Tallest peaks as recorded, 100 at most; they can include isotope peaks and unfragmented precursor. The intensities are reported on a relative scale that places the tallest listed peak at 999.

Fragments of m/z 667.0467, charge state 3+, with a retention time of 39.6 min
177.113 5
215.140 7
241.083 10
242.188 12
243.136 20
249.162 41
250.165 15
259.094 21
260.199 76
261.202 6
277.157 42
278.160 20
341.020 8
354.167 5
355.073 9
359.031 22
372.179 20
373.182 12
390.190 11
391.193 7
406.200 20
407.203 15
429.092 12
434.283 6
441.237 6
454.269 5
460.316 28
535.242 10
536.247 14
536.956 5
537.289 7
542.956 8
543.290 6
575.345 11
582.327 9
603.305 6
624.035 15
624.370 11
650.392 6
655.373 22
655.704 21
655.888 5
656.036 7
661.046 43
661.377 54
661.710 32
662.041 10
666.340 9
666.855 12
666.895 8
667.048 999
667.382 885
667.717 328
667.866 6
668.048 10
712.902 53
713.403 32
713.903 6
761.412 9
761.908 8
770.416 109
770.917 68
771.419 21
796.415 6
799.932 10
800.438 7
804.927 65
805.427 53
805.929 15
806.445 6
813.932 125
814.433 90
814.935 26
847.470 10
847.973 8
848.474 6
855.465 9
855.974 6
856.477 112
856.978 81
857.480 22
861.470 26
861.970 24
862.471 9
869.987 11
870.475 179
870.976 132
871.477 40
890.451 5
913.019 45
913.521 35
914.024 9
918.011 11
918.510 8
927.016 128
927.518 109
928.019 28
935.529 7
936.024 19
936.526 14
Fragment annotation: 260.199 [y2 +LK] | 460.316 [y4 +SI] | 575.345 [y5 +D] | 890.451 [y8 +AED] | 624.035 [y16+++] | 243.136 [b2 +EL] | 434.283 [b7++] | 712.902 [b12++] | 770.416 [b13++ +D] | 813.932 [b14++ +S] | 870.475 [b15++ +I] | 927.016 [b16++ +L] | 242.188 [y2-H2O] | 806.445 [y14-NH3++] | 177.113 [b3-H2O++] | 761.412 [b13-H2O++] | 804.927 [b14-H2O++] | 861.470 [b15-H2O++] | 918.011 [b16-H2O++] | 215.140 [a2] | 661.046 [prec-H2O+++] | 667.048 [prec+++] | 261.202 [y2 iso1] | 624.370 [y16+++ iso1] | 661.377 [prec-H2O+++ iso1] | 661.710 [prec-H2O+++ iso2] | 662.041 [prec-H2O+++ iso3] | 667.382 [prec+++ iso1] | 667.717 [prec+++ iso2] | 668.048 [prec+++ iso3] | 713.403 [b12++ iso1] | 713.903 [b12++ iso2] | 761.908 [b13-H2O++ iso1] | 770.917 [b13++ iso1] | 771.419 [b13++ iso2] | 805.427 [b14-H2O++ iso1] | 805.929 [b14-H2O++ iso2] | 814.433 [b14++ iso1] | 814.935 [b14++ iso2] | 861.970 [b15-H2O++ iso1] | 862.471 [b15-H2O++ iso2] | 870.976 [b15++ iso1] | 871.477 [b15++ iso2] | 918.510 [b16-H2O++ iso1] | 927.518 [b16++ iso1] | 928.019 [b16++ iso2]
Leading candidate: ELKRIARELAEDDSILK, confident
PTMs: none; Calculated mass: 1998.1110 Da; Error: +3.7 ppm; Explained intensity: 82%; Bonds covered: 9 of 16; Protein: ATP synthase F(0) complex subunit e, mitochondrial (ATP5ME, P56385); Species: Homo sapiens; Order not fixed by the main ion series: K3-R7, E8-L9, A10-D12

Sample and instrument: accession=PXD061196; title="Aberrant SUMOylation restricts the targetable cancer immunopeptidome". The analysed material came from Homo sapiens. The study asks how aberrant SUMOylation shapes the HLA class-I immunopeptidome of lymphoma and other cancer cells. A panel of lymphoma cell lines was profiled by HLA-I ligandomics, and selected lines were treated with the SUMOylation inhibitor subasumstat (TAK-981), IFN-gamma or both. This deposit holds a single HLA class-I ligand run from one untreated panel cell line. Experimental condition: strain: Karpas-1106P; material: cells (cell line); health: primary mediastinal large B-cell lymphoma; extract: HLA class-I bound peptides (W6/32 immunopurification). There was no protease digestion in this experiment. Which instrument and fragmentation? Q Exactive and HCD.